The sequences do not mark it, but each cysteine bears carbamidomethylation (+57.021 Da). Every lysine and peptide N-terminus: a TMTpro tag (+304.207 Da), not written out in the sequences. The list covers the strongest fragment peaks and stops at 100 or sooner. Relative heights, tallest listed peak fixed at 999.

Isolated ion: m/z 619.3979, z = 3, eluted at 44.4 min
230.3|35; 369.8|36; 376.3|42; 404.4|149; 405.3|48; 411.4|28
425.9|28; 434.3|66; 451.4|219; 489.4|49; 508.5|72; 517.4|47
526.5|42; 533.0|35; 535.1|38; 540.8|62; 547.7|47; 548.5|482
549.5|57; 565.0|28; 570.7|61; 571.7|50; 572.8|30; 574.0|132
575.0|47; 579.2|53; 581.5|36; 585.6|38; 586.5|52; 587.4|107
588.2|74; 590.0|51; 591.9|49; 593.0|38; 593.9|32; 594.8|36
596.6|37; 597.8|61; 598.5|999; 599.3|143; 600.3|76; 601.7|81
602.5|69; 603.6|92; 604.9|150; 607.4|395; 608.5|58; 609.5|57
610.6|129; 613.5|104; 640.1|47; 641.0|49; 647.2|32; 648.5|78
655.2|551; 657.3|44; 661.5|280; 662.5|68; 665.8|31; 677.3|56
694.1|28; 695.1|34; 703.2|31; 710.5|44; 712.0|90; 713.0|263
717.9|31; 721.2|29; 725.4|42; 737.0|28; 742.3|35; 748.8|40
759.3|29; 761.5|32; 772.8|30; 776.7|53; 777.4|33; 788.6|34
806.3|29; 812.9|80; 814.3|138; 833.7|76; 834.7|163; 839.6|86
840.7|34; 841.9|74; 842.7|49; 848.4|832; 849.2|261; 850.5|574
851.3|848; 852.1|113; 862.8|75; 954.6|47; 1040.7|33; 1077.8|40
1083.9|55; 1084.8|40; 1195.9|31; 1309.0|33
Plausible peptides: {"ETIKDLPK": 0.99}
PTMs: only the fixed ones; Chemical formula: C66[13C]21H149N13[15N]6O23; Mass error: +6.4 ppm; Share of listed intensity explained: 30%; Cleavages seen: 6 of 7; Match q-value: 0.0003; Source protein: TBC1 domain family member 9B (TBC1D9B, Q66K14); Location: 1014-1021; Precursor neutral mass: 1855.172 Da; Order not shown by the fragments: T2-I3
Peak assignments: b5++ (598.5) | b6++ (655.2) | y2+ (548.5) | y3+ (661.5) | y1+ (451.4) | y5++ (604.9) | p-H2O+++ (613.5) | y7++ (712.0) | b3+ (648.5) | y3+ M+1 (662.5) | y2+ M+1 (549.5) | y4+ (776.7) | b2-H2O+ (517.4) | b5+ (1195.9)

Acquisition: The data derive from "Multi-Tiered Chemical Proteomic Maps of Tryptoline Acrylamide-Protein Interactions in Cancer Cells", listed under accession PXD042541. The sample was obtained from Homo sapiens. The protein sample was treated with trypsin for digestion. For these spectra the fragmentation method was CID. Fragment masses are of low resolution, good to about 0.5 m/z.